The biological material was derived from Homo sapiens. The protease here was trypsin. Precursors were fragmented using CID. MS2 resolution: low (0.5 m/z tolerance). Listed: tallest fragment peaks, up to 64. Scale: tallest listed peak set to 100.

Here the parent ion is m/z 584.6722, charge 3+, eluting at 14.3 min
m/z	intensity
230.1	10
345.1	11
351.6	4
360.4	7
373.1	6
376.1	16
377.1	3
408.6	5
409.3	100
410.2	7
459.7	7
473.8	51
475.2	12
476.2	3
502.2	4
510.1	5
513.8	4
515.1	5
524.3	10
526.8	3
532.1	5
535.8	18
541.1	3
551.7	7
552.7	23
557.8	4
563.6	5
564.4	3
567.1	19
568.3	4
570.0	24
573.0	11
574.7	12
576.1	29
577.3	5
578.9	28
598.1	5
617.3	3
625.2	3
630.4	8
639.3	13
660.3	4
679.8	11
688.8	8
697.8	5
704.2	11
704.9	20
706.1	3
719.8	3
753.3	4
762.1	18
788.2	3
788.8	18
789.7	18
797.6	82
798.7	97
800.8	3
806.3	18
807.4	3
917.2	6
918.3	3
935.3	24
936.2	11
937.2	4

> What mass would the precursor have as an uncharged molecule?
In daltons, 1750.995, from (m/z − 1.00728) × 3.

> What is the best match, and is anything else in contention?
[TMT6plex]-DK[TMT6plex]DETETVK[TMT6plex], 0.99

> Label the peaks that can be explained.
b(1) 345.1, b(2)++ 351.6, y(1) 376.1, y(1) isotope 377.1, b(3)++ 409.3, b(4)++ 473.8, y(2) 475.2, y(2) isotope 476.2, b(5)++ 524.3, precursor-H2O+++ 578.9, b(7)++ 639.3, b(8)-H2O++ 679.8, b(8)++ 688.8, y(8)++ 704.2, y(5) 806.3, y(5) isotope 807.4, y(6) 935.3, y(6) isotope 936.2

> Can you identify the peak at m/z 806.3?
The peak at m/z 806.3 is assigned to y(5), which represents the last 5 residues (TETVK), charge 1+.

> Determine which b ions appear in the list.
b1, b2, b3, b4, b5, b7 and b8.